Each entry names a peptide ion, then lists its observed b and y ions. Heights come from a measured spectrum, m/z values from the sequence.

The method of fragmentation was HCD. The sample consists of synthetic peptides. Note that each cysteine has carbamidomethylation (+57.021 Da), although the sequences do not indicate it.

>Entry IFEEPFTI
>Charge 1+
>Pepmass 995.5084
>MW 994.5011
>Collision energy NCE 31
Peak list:
(233.15; 0.24) (y2+)
(261.16; 0.58) (b2+)
(380.22; 0.14) (y3+)
(390.20; 0.43) (b3+)
(477.27; 1.00) (y4+)
(519.24; 0.19) (b4+)
(606.31; 0.08) (y5+)
(616.30; 0.07) (b5+)
(735.36; 0.04) (y6+)
(763.37; 0.04) (b6+)
(864.41; 0.04) (b7+)

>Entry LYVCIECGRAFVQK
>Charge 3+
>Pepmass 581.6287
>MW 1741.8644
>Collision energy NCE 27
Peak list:
(147.11; 0.03) (y1+)
(275.17; 0.03) (y2+)
(277.15; 0.31) (b2+)
(374.24; 0.02) (y3+)
(376.22; 0.03) (b3+)
(483.25; 0.02) (y8++)
(547.77; 0.08) (y9++)
(604.32; 0.17) (y10++)
(684.33; 0.62) (y11++)
(685.32; 0.11) (b11++)
(733.87; 1.00) (y12++)
(734.86; 0.20) (b12++)
(815.40; 0.21) (y13++)
(965.50; 0.02) (y8+)
(1094.54; 0.03) (y9+)
(1207.63; 0.02) (y10+)

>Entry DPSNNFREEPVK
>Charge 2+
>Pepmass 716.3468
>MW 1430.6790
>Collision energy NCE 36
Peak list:
(147.11; 0.62) (y1+)
(213.09; 0.18) (b2+)
(246.18; 0.13) (y2+)
(300.12; 0.12) (b3+)
(343.23; 0.50) (y3+)
(414.16; 0.04) (b4+)
(472.28; 0.05) (y4+)
(480.71; 0.05) (b8++)
(528.20; 0.06) (b5+)
(545.23; 0.17) (b9++)
(566.79; 0.07) (y9++)
(593.76; 0.08) (b10++)
(601.32; 0.07) (y5+)
(610.31; 0.14) (y10++)
(658.83; 1.00) (y11++)
(675.27; 0.01) (b6+)
(757.42; 0.09) (y6+)
(831.37; 0.04) (b7+)
(904.49; 0.13) (y7+)
(960.42; 0.07) (b8+)
(1018.53; 0.18) (y8+)
(1089.46; 0.40) (b9+)
(1132.57; 0.21) (y9+)
(1219.61; 0.35) (y10+)
(1285.58; 0.07) (b11+)

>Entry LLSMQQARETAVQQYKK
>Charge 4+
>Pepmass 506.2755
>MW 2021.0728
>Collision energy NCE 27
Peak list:
(147.11; 0.07) (y1+)
(227.18; 0.19) (b2+)
(275.21; 0.02) (y2+)
(314.21; 0.02) (b3+)
(347.70; 0.02) (y5++)
(397.23; 0.03) (y6++)
(438.27; 0.03) (y3+)
(526.62; 0.09) (y13+++)
(566.33; 0.04) (y4+)
(570.30; 0.11) (y14+++)
(599.31; 1.00) (y15+++)
(625.85; 0.04) (y10++)
(637.00; 0.19) (y16+++)
(661.36; 0.10) (y11++)
(694.39; 0.09) (y5+)
(725.39; 0.18) (y12++)
(789.42; 0.41) (y13++)
(793.46; 0.05) (y6+)
(854.94; 0.08) (y14++)
(864.49; 0.04) (y7+)
(898.46; 0.07) (y15++)
(965.54; 0.01) (y8+)